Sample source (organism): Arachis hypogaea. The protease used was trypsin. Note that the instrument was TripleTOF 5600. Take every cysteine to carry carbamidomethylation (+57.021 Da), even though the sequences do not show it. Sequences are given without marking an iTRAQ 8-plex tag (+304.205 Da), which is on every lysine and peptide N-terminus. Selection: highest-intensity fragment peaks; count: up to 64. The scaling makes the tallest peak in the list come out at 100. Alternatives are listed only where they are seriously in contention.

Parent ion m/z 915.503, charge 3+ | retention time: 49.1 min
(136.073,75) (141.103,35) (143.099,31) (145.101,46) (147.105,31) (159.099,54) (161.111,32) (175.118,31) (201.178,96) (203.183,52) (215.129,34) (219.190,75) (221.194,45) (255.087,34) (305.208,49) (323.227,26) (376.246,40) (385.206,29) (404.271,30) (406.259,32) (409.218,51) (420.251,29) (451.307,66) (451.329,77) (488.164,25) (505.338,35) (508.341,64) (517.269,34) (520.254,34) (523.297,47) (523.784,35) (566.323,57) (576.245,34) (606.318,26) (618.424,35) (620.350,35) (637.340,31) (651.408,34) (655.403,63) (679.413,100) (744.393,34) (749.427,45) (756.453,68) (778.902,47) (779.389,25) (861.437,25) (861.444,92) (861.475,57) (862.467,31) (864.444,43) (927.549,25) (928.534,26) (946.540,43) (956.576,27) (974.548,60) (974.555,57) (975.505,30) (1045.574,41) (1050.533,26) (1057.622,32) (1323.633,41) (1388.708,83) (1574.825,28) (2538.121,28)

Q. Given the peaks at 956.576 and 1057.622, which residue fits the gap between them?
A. Gap: 101.046 | Match: threonine (T) | Residue mass: 101.048

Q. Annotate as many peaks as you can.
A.
508.341  y2 +GK
655.403  y3 +F
756.453  y4 +T
956.576  y6 +SL
1057.622  y7 +T
376.246  b1 +A
861.444  b5
974.548  b6 +I
1045.574  b7 +A
523.297  b7++
637.340  b9++ +LD
1388.708  b10 +D
744.393  b11++ +V
1574.825  b12 +S
778.902  b12-H2O++
779.389  b12-NH3++
946.540  a6

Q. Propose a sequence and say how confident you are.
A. ASHFNIALDDVSITSLTFGK (prob. 0.99)

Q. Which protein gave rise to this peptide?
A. Prohibitin (Ahy_A03g016096, A0A445E2A0), residues 166 to 185 (not unique: other genes encoding it, 2).

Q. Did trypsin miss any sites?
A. No missed cleavages.

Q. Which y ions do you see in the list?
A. y2, y3, y4, y6 and y7.

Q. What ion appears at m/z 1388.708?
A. The ion b10 gives the peak at m/z 1388.708; it corresponds to the first 10 residues (ASHFNIALDD), charge 1+.